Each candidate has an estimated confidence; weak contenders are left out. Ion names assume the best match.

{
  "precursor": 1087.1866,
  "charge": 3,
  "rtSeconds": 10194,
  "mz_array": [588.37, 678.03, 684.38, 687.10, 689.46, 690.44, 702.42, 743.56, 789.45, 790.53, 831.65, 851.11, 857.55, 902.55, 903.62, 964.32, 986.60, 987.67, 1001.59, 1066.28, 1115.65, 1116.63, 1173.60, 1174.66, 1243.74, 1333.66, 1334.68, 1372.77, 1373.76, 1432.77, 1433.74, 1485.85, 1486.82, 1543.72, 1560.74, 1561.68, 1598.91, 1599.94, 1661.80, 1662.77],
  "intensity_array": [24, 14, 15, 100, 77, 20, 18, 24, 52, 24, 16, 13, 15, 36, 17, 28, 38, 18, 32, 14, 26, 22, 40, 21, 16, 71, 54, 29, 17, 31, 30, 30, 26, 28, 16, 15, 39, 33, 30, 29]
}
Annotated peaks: 702.42: y5, 789.45: y6, 902.55: y7, 1001.59: y8, 1116.63: y9, 1173.60: y10, 1333.66: y11, 1432.77: y12, 1560.74: y13, 1661.80: y14, 831.65: y14^2+, 588.37: b4, 689.46: b5, 857.55: b7, 986.60: b8, 1115.65: b9, 1243.74: b10, 1372.77: b11, 687.10: b11^2+, 1485.85: b12, 743.56: b12^2+, 1598.91: b13, 964.32: b16^2+, 684.38: y5-H2O, 1543.72: y13-NH3 or b26^2+, 690.44: b5 M+1, 790.53: y6 M+1, 903.62: y7 M+1, 987.67: b8 M+1, 1174.66: y10 M+1, 1334.68: y11 M+1, 1373.76: b11 M+1, 1433.74: y12 M+1, 1486.82: b12 M+1, 1561.68: y13 M+1, 1599.94: b13 M+1, 1662.77: y14 M+1
Possible sequences:
  (+229.16)-ASAETPAEEQELLTQVC(+57.02)GDVLSTC(+57.02)EHR 0.99
Mass error: +1.4 ppm
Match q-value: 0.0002
From protein: Condensin-2 complex subunit D3 (NCAPD3, P42695)
Protein positions: 808-834
Species: Homo sapiens
Order taken from the database: A1-E4, P6-A7, T23-R27

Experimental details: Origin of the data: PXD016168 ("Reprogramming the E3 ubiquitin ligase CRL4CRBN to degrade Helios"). Sample species: Homo sapiens. Sample conditions: run type: fraction series; strain: Jurkat; material: cells; health: T-cell acute lymphoblastic leukemia cell line; time: 4 hours; tmt channels: vehicle (DMSO) x3, ALV1 1 µM, ALV2 1 µM; fraction: 20. Proteolysis was carried out with trypsin. Acquisition: CID on Orbitrap Fusion Lumos. Fragments were measured at unit resolution, so match them within 0.5 m/z.